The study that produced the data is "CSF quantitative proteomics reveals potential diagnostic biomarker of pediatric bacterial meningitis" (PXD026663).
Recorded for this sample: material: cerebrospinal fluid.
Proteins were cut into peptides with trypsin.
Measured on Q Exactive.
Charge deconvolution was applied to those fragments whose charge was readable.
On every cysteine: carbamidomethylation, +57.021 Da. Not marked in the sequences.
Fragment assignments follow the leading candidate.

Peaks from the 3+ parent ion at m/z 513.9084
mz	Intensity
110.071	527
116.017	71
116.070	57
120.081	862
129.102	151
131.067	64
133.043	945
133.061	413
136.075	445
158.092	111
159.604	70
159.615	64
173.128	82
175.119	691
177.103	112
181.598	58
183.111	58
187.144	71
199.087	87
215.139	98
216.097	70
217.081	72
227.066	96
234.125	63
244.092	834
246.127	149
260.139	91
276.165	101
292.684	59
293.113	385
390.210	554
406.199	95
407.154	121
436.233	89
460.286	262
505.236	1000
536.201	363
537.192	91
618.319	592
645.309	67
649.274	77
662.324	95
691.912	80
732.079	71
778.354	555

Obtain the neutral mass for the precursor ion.
1538.703 Da [(m/z − 1.00728) × 3].

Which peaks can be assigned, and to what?
175.119 y1+, 276.165 y2+, 390.210 y3+, 505.236 y4+, 618.319 y5+, 778.354 y6+, 244.092 b2+, 407.154 b3+, 536.201 b4+, 649.274 b5+, 158.092 y1-NH3+, 227.066 b2-NH3+, 216.097 a2+, 293.113 int YE, 406.199 int YEL, 133.043 imm. C(cam), 136.075 imm. Y

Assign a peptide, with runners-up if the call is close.
* DQYELLCLDNTR: firm